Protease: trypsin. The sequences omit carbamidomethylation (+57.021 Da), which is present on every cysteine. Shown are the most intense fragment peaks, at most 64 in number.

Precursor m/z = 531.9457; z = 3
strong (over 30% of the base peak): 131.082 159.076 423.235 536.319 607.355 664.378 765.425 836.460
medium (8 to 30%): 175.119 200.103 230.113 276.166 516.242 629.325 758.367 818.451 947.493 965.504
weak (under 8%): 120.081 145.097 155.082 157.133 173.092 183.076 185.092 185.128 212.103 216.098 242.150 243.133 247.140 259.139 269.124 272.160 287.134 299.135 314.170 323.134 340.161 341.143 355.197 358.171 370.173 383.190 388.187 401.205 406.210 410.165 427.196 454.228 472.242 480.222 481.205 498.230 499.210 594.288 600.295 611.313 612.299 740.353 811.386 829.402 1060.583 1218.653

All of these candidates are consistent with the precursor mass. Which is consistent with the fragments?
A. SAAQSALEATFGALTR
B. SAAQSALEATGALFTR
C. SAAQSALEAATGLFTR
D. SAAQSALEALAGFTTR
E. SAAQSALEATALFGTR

B
Matched b and y fragment ions: 13 for A, 16 for B, 14 for C, 12 for D and 13 for E.

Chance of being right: 99%
Peak identities: y1 at 175.12, y2 at 276.17, y3 at 423.24, y4 at 536.32, y5 at 607.36, y6 at 664.38, y7 at 765.43, y8 at 836.46, y9 at 965.50, b2 at 159.08, b3 at 230.11, b4 at 358.17, b6 at 516.24, b7 at 629.33, b8 at 758.37, b9 at 829.40, y2-NH3 at 259.14, y3-NH3 at 406.21, y8-H2O at 818.45, y9-H2O at 947.49, y10-H2O at 1060.58, y12-H2O at 1218.65, b3-H2O at 212.10, b4-H2O at 340.16, b4-NH3 at 341.14, b5-H2O at 427.20, b6-H2O at 498.23, b6-NH3 at 499.21, b7-H2O at 611.31, b7-NH3 at 612.30, b8-H2O at 740.35, a2 at 131.08, internal AT-CO at 145.10, internal AT-H2O at 155.08, internal AL-CO at 157.13, internal AT at 173.09, internal AL at 185.13, internal AQ at 200.10, internal QS at 216.10, internal GAL at 242.15, internal LE at 243.13, internal AQS-H2O at 269.12, internal SAL at 272.16, internal AQS at 287.13, internal ALE at 314.17, internal SALE at 401.21, imm. F at 120.08